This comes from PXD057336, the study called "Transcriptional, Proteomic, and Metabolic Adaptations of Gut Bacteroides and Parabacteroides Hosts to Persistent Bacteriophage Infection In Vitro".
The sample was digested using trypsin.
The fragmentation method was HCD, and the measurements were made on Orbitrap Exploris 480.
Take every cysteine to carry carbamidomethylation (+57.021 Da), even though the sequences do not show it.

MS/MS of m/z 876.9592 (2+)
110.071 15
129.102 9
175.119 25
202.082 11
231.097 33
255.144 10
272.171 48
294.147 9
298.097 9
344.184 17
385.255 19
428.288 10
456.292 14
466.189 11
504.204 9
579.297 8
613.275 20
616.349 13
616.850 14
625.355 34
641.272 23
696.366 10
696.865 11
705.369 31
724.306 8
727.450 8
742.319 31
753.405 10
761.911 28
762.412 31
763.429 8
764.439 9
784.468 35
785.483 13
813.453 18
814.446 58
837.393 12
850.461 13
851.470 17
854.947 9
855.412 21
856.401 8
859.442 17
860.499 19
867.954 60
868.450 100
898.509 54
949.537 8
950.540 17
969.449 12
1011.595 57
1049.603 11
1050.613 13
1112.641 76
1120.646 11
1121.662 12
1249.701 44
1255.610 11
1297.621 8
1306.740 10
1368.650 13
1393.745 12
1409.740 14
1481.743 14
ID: TELCHTLNGSALALPR [0.99]
Formula: C74H125N23O24S
Monoisotopic mass: 1751.8989 Da
Precursor error: +2.8 ppm
Intensity explained: 71%
Bonds covered: 12 of 15
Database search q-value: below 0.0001
Observed mass: 1751.904 Da
Peaks accounted for:
imm H	110.07
y1	175.12
b2	231.10
y2-NH3	255.14
y2	272.17
internal CH	298.10
b3	344.18
y3	385.26
y4	456.29
a5	613.28
y12-H2O++	616.35
y12-H2O++ isotope	616.85
y12++	625.36
b5	641.27
y13-H2O++	696.37
y13-H2O++ isotope	696.87
y13++	705.37
b6-H2O	724.31
y7	727.45
b6	742.32
y14-NH3++	753.41
y14++	761.91
y14++ isotope	762.41
y8	784.47
b7-H2O	837.39
p-H2O++	867.95
p-NH3++	868.45
y9	898.51
b8	969.45
y10	1011.60
y11	1112.64
y12	1249.70
b12	1297.62
b13	1368.65
y13	1409.74
b14	1481.74